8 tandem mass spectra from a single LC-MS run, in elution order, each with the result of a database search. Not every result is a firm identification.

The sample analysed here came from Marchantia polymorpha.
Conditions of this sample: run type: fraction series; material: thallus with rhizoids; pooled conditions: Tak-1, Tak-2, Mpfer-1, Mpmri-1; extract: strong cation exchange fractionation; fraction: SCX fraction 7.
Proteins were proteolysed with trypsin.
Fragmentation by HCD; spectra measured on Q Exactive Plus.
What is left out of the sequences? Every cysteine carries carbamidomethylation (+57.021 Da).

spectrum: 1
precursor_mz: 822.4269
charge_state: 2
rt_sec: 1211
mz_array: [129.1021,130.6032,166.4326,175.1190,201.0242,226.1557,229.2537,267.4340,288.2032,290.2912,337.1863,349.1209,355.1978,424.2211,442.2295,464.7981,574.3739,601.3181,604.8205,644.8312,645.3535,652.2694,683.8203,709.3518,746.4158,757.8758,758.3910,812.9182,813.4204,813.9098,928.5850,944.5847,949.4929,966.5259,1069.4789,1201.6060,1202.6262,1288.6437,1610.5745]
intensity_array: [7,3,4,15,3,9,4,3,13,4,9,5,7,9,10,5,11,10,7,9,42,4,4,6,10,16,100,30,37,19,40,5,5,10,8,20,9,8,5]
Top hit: KPESPGVSDGDKATVR isolated at M+1 (strong, 90%)
Chemical formula: C68H115N21O26 | Calculated monoisotopic mass: 1641.8322 Da | Intensity explained: 43%
Peak annotations: 813.4204 (precursor-NH3++) | 812.9182 (precursor-H2O++) | 1201.6060 (y12) | 757.8758 (y15++) | 175.1190 (y1) | 574.3739 (y5) | 746.4158 (y7) | 601.3181 (y12++) | 442.2295 (b4) | 424.2211 (b4-H2O) | 644.8312 (y13++) | 337.1863 (b3-H2O) | 226.1557 (b2) | 1069.4789 (b11) | 1288.6437 (y13) | 355.1978 (b3) | 709.3518 (y14++)

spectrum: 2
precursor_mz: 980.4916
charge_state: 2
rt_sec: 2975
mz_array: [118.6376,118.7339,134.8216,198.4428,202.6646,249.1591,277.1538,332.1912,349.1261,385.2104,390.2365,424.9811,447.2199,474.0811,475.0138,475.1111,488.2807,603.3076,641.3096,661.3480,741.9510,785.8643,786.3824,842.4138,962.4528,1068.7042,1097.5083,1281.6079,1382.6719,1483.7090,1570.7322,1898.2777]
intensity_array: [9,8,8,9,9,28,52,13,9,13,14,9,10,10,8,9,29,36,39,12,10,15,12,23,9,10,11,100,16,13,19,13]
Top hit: IYLSTTPSSGGGHVN(+0.98)GVAGGK (strong, 90%)
Chemical formula: C84H134N24O30 | Calculated monoisotopic mass: 1958.9698 Da | Intensity explained: 70%
Peak annotations: 1281.6079 (y15) | 277.1538 (b2) | 641.3096 (y15++) | 603.3076 (y7) | 488.2807 (y6) | 249.1591 (a2) | 842.4138 (y19++) | 1570.7322 (y18) | 1382.6719 (y16) | 785.8643 (y18++) | 390.2365 (b3) | 332.1912 (y4) | 1483.7090 (y17) | 661.3480 (b6-H2O)

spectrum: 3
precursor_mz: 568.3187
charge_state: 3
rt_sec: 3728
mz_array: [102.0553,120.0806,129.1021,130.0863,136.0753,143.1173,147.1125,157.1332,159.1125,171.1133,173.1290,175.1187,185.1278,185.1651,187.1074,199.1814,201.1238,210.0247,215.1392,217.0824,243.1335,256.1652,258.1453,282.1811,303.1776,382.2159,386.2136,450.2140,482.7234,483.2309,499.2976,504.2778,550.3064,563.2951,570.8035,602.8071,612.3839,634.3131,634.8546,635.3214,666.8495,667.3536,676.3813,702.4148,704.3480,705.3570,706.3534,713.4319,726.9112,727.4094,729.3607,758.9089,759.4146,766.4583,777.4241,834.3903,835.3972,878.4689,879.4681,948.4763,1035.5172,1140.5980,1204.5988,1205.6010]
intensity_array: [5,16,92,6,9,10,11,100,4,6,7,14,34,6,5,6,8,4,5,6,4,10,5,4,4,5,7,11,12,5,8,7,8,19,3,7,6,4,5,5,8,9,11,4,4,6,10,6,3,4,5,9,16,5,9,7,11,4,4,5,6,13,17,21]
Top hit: AIALKPNDTTLIM(+15.99)QR isolated at M+2 (very strong, 99%)
Chemical formula: C73H129N21O23S | Calculated monoisotopic mass: 1699.9291 Da | Intensity explained: 55%
Peak annotations: 157.1332 (a2) | 185.1278 (b2) | 1205.6010 (y10 M+1) | 563.2951 (y4) | 1204.5988 (y10) | 759.4146 (y6-H2O) | 175.1187 (y1) | 1140.5980 (y10-CH4SO) | 676.3813 (y5) | 450.2140 (y3) | 256.1652 (b3) | 667.3536 (y11++ M+1) | 777.4241 (y6) | 758.9089 (y13++) | 499.2976 (y4-CH4SO) | 666.8495 (y11++) | 602.8071 (y10++) | 504.2778 (b10-H2O++) | 386.2136 (y3-CH4SO) | 713.4319 (y6-CH4SO) | 217.0824 (internal DT) | 612.3839 (y5-CH4SO) | 215.1392 (internal TL) | 634.8546 (y11-CH4SO++) | 727.4094 (y13-CH4SO++ M+1) | 303.1776 (y2) | 879.4681 (y7 M+1) | 878.4689 (y7) | 570.8035 (y10-CH4SO++) | 726.9112 (y13-CH4SO++)

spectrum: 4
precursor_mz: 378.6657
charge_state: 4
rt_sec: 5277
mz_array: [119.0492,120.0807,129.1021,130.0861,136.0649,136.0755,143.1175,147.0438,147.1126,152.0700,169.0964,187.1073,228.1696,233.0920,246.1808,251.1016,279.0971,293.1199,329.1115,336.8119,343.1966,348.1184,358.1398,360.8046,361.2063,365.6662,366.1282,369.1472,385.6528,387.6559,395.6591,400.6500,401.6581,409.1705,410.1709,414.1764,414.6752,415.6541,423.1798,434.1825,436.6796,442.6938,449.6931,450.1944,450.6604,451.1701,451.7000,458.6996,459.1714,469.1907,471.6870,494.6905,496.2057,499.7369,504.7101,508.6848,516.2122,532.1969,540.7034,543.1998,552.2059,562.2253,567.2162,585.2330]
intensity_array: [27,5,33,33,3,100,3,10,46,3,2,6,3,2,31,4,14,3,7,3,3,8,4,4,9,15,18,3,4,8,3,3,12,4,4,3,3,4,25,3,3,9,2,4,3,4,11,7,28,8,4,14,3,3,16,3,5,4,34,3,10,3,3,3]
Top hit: YDSMLGIFDADVK with a potassium ion in place of a proton (+37.956 Da) (unlocalised) (strong, 90%)
Peak annotations: 136.0755 (immonium Y) | 147.1126 (y1) | 129.1021 (y1-H2O) | 130.0861 (y1-NH3) | 246.1808 (y2) | 366.1282 (b3) | 279.0971 (b2) | 451.7000 (y8++) | 442.6938 (y8-H2O++) | 361.2063 (y3) | 348.1184 (b3-H2O) | 120.0807 (immonium F) | 358.1398 (y6-NH3++) | 251.1016 (a2) | 343.1966 (y3-H2O) | 567.2162 (y5-H2O) | 293.1199 (y5++) | 585.2330 (y5) | 228.1696 (y2-H2O) | 499.7369 (y9-NH3++) | 414.6752 (y7-NH3++)

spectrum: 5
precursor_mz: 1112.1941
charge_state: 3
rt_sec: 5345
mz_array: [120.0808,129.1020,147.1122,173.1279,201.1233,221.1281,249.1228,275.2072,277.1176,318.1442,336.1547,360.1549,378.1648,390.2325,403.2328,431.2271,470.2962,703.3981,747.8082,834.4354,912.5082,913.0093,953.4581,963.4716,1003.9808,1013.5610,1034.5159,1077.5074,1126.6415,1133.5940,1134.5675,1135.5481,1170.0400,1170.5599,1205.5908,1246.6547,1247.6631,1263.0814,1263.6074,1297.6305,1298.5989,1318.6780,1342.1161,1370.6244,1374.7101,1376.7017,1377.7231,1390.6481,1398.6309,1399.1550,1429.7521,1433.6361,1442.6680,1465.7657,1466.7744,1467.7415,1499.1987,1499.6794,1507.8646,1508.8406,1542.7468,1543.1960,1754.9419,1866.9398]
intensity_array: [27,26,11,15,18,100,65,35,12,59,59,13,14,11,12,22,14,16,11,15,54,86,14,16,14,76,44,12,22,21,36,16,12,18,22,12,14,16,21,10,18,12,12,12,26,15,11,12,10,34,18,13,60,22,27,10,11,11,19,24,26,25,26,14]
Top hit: TFSLSGGSADAANFTGGETN(+0.98)EALVAEMAELDKK isolated at M+2 (strong, 90%)
Chemical formula: C141H222N36O55S | Calculated monoisotopic mass: 3331.5402 Da | Intensity explained: 54%
Peak annotations: 221.1281 (a2) | 249.1228 (b2) | 1442.6680 (y29++) | 336.1547 (b3) | 318.1442 (b3-H2O) | 1034.5159 (y9) | 275.2072 (y2) | 1399.1550 (y28++) | 120.0808 (immonium F) | 129.1020 (y1-H2O) | 1205.5908 (y23++) | 431.2271 (b4-H2O) | 1133.5940 (y10) | 1298.5989 (y25++) | 201.1233 (internal SL) | 963.4716 (y8) | 703.3981 (y6) | 1263.0814 (y24++) | 834.4354 (y7) | 173.1279 (internal SL-CO) | 953.4581 (y18++) | 1247.6631 (y11 M+1) | 1003.9808 (y19++) | 1433.6361 (y29-H2O++) | 1342.1161 (y26++) | 1370.6244 (y27++) | 1170.0400 (y22++) | 1390.6481 (y28-NH3++) | 1246.6547 (y11) | 1077.5074 (y20++) | 147.1122 (y1) | 1499.1987 (y30++) | 390.2325 (y3)

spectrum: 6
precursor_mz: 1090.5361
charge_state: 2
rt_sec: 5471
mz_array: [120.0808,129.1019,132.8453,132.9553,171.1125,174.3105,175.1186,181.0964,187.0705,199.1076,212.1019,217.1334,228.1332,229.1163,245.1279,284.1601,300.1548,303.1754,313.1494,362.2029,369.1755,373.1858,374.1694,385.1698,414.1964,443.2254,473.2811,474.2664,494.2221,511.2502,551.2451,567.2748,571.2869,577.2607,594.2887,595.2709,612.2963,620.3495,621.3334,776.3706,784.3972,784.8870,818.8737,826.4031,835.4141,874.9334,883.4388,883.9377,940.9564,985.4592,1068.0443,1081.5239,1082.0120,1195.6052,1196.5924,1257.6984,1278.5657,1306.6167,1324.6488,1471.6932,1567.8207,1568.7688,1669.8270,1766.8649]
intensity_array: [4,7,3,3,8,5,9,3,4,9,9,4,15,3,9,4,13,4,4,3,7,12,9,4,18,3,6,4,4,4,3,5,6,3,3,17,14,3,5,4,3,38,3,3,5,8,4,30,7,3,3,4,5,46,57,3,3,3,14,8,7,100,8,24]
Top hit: ADLNPTPFQ(+0.98)PYSEVFGLQR (very strong, 98%)
Chemical formula: C100H146N24O31 | Calculated monoisotopic mass: 2179.0586 Da | Intensity explained: 74%
Peak annotations: 1568.7688 (y13) | 1195.6052 (y10) | 784.8870 (y13++) | 883.9377 (y15++) | 1766.8649 (y15) | 414.1964 (b4) | 595.2709 (b6-NH3) | 228.1332 (internal LN) | 1324.6488 (y11) | 612.2963 (b6) | 300.1548 (b3) | 175.1186 (y1) | 199.1076 (internal PT) | 212.1019 (internal NP) | 374.1694 (internal PFQ(+0.98)) | 245.1279 (internal PF) | 874.9334 (y15-H2O++) | 1669.8270 (y14) | 171.1125 (internal GL) | 940.9564 (y16++) | 473.2811 (y4) | 1082.0120 (precursor-NH3++) | 835.4141 (y14++) | 1081.5239 (precursor-H2O++) | 313.1494 (internal NPT) | 494.2221 (b5-NH3) | 187.0705 (b2) | 303.1754 (y2) | 511.2502 (b5) | 217.1334 (internal PF-CO) | 120.0808 (immonium F) | 776.3706 (y13-NH3++) | 229.1163 (internal DL) | 443.2254 (internal PTPF) | 181.0964 (internal PT-H2O) | 620.3495 (y5) | 826.4031 (y14-H2O++) | 594.2887 (b6-H2O) | 985.4592 (b9)

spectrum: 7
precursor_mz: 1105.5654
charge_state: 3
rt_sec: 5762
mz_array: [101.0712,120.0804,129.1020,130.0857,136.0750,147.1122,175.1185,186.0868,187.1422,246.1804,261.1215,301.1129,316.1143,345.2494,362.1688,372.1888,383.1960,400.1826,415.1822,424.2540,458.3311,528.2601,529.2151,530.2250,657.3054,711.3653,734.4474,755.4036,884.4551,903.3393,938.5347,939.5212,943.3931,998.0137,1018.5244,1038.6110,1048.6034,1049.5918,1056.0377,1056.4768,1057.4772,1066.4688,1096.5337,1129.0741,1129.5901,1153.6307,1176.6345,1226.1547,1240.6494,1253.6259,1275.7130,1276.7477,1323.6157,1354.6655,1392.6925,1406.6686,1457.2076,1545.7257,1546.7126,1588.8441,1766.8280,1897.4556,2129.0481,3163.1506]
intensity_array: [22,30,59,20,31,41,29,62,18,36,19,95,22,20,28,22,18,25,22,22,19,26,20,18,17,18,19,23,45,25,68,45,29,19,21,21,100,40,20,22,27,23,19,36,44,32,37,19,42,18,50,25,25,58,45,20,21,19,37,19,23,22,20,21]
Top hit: GQDVEGEEVIKPYTPTTLDSDVGFFELVVK isolated at M+3 (strong, 90%)
Chemical formula: C150H231N33O51 | Calculated monoisotopic mass: 3310.6497 Da | Intensity explained: 47%
Peak annotations: 301.1129 (b3) | 938.5347 (y8) | 186.0868 (b2) | 129.1020 (y1-H2O) | 1354.6655 (y12) | 147.1122 (y1) | 1176.6345 (y21-NH3++) | 246.1804 (y2) | 136.0750 (immonium Y) | 120.0804 (immonium F) | 943.3931 (b9) | 362.1688 (internal PYT) | 1057.4772 (b10 M+1) | 528.2601 (internal PTTLD) | 400.1826 (b4) | 316.1143 (internal EGE) | 415.1822 (internal VEGE) | 101.0712 (immonium Q) | 1056.4768 (b10) | 372.1888 (a4) | 345.2494 (y3) | 529.2151 (b5) | 130.0857 (y1-NH3) | 1056.0377 (y19-NH3++) | 458.3311 (y4) | 1226.1547 (y22-NH3++) | 1545.7257 (b14) | 734.4474 (y6)

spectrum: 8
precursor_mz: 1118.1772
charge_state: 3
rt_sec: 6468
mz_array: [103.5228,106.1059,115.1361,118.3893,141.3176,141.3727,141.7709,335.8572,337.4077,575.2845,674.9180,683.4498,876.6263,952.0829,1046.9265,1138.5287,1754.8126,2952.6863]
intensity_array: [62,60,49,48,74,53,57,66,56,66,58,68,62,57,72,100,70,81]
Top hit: QKSLEVECHIVCGVDEMGAAVTMNSCIASR isolated at M+1 (very weak, 35%)
Peak annotations: 1138.5287 (y10) | 1754.8126 (b15)